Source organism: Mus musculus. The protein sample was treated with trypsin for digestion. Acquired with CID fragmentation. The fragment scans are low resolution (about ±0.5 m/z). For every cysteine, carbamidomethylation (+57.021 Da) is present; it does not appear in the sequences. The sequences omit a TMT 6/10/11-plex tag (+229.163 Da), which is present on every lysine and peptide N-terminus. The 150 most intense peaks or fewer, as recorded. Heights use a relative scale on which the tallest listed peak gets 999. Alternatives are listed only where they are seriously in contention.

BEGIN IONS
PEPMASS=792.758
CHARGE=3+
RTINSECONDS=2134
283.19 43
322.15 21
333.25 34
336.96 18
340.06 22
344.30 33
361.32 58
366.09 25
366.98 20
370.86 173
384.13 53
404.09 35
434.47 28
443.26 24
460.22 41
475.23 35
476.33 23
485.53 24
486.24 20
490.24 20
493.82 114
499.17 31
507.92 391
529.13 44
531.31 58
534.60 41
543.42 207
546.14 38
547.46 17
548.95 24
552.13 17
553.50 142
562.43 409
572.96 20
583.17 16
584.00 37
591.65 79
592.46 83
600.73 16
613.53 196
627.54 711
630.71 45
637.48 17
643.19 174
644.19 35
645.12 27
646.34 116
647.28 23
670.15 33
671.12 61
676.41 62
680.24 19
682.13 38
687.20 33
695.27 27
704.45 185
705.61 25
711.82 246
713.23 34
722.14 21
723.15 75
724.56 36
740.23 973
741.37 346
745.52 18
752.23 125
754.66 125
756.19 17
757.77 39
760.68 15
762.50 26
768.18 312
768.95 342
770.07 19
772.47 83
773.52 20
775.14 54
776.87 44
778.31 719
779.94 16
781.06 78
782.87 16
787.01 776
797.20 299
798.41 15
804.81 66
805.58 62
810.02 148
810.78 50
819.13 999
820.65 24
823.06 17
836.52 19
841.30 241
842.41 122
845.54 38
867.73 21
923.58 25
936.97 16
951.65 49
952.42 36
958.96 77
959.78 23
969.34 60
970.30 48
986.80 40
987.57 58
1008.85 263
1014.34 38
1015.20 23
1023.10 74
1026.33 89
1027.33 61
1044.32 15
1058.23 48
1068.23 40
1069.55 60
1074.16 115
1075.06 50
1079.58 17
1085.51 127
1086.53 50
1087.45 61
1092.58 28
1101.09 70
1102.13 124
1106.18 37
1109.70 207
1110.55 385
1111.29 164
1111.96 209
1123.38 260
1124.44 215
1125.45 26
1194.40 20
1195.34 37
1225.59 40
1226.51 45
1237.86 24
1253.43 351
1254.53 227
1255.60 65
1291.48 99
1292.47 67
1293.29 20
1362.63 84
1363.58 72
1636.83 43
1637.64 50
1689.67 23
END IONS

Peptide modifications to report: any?
The answer is no.

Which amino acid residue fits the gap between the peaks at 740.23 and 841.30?
For a gap of 101.07, the match is threonine (T), with residue mass 101.05.

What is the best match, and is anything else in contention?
{"MVARPTEAPAPGQTPPAAAASR": "99%"}

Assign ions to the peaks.
y4+ = 404.09; y5+ = 475.23; y6+ = 546.14; y7+ = 643.19; y8+ = 740.23; y8++ = 370.86; y9+ = 841.30; y10+ = 969.34; y11+ = 1026.33; y12+ = 1123.38; y12++ = 562.43; y14+ = 1291.48; y14++ = 646.34; y15+ = 1362.63; y17++ = 797.20; y18+ = 1689.67; y20++ = 958.96; y21++ = 1008.85; b2+ = 460.22; b3+ = 531.31; b4+ = 687.20; b7+ = 1014.34; b7++ = 507.92; b8+ = 1085.51; b8++ = 543.42; b10+ = 1253.43; b10++ = 627.54; b12++ = 704.45; b13++ = 768.18; b14+ = 1636.83; b14++ = 819.13; y6-NH3+ = 529.13; b14-H2O++ = 810.02; y7+ iso1 = 644.19; y8+ iso1 = 741.37; y9+ iso1 = 842.41; b7+ iso1 = 1015.20; y11+ iso1 = 1027.33; b8+ iso1 = 1086.53; y12+ iso1 = 1124.44; b10+ iso1 = 1254.53; y14+ iso1 = 1292.47; y15+ iso1 = 1363.58; b14+ iso1 = 1637.64

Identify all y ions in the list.
y4, y5, y6, y7, y8, y9, y10, y11, y12, y14, y15, y17, y18, y20 and y21.

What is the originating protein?
Rap guanine nucleotide exchange factor 2 (Rapgef2, Q8CHG7), residues 1436 to 1457.

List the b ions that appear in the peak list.
b2, b3, b4, b7, b8, b10, b12, b13 and b14.

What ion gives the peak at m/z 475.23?
The annotation at m/z 475.23 is y5+, which stands for the last 5 residues (AAASR), charge 1+.